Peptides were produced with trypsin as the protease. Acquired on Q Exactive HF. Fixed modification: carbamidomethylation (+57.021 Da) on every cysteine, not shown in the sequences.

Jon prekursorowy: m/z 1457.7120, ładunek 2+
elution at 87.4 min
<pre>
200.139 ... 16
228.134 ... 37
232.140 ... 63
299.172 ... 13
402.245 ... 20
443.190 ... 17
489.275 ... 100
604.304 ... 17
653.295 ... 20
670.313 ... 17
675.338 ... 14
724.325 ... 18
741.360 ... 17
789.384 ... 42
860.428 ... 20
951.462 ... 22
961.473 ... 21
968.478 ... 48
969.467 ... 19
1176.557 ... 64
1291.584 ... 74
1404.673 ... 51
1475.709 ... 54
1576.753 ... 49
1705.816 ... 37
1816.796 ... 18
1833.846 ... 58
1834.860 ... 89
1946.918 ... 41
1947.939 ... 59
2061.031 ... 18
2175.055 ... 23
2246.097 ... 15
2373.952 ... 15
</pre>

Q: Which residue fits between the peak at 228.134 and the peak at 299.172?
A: Difference 71.038, in line with alanine (A) (residue mass 71.037).

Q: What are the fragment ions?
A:
232.140 y2 +GR
402.245 y4 +GI
489.275 y5 +S
604.304 y6 +D
675.338 y7 +A
789.384 y8 +N
860.428 y9 +A
961.473 y10 +T
1176.557 y12 +TN
1291.584 y13 +D
1404.673 y14 +L
1475.709 y15 +A
1576.753 y16 +T
1833.846 y18 +EQ
1946.918 y19 +I
228.134 b2 +NI
299.172 b3 +A
670.313 b6 +NQE
741.360 b7 +A
968.478 b9 +NL
653.295 b6-NH3
724.325 b7-NH3
951.462 b9-NH3
200.139 a2
443.190 int ANQE
1834.860 y18 isotope

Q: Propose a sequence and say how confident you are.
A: NIANQEANLIEQTALDTNTANADSGIGR
Match confidence: 99%

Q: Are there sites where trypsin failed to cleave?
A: Missed sites: 0.